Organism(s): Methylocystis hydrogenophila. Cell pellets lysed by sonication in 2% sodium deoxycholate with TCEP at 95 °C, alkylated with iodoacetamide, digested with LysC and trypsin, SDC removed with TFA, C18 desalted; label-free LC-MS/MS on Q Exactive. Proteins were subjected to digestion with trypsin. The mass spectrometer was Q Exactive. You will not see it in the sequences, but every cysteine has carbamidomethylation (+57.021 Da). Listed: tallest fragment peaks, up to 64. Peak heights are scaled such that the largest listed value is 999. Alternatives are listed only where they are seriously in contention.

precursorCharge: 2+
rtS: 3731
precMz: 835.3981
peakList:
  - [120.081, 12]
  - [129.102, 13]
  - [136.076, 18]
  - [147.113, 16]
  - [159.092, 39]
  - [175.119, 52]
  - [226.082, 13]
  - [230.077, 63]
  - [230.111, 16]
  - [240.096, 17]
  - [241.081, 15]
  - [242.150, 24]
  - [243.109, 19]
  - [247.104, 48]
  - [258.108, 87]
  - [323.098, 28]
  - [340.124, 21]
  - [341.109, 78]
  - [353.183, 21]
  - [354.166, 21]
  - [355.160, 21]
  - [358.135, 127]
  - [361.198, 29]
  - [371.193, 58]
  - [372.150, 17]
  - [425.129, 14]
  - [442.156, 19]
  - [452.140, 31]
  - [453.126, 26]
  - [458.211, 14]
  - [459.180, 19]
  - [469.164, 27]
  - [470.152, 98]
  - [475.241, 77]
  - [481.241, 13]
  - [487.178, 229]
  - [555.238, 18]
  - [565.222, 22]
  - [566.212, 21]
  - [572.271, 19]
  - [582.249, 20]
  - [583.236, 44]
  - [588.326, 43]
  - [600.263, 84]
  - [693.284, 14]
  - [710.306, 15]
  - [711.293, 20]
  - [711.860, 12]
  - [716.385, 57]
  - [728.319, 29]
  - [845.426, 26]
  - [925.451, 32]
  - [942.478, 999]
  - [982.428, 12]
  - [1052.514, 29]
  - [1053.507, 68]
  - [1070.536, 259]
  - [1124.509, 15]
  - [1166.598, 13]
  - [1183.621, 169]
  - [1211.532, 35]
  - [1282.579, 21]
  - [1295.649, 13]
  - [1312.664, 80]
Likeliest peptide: DNQELQPEQINWR (prob. 0.99)
Modifications: none | Backbone bonds with an ion: 11 of 12 | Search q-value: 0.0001 | Precursor neutral mass: 1668.782 Da | Order taken from the database: D1-N2
Marked peaks: y1 at 175.119, y2 at 361.198, y3 at 475.241, y4 at 588.326, y5 at 716.385, y6 at 845.426, y7 at 942.478, y8 at 1070.536, y9 at 1183.621, y10 at 1312.664, b2 at 230.077, b3 at 358.135, b4 at 487.178, b5 at 600.263, b6 at 728.319, y3-17 at 458.211, y7-17 at 925.451, y8-17 at 1053.507, y9-17 at 1166.598, y10-17 at 1295.649, y11-18^2 at 711.860, b3-18 at 340.124, b3-17 at 341.109, b4-18 at 469.164, b4-17 at 470.152, b5-18 at 582.249, b5-17 at 583.236, b6-18 at 710.306, b6-17 at 711.293, a4 at 459.180, a5 at 572.271, QE-28 internal at 230.111, QE-18 internal at 240.096, LQ internal at 242.150, NQ internal at 243.109, QE internal at 258.108, QEL-18 internal at 353.183, QPE internal at 355.160, QEL internal at 371.193, NQE internal at 372.150, immonium W at 159.092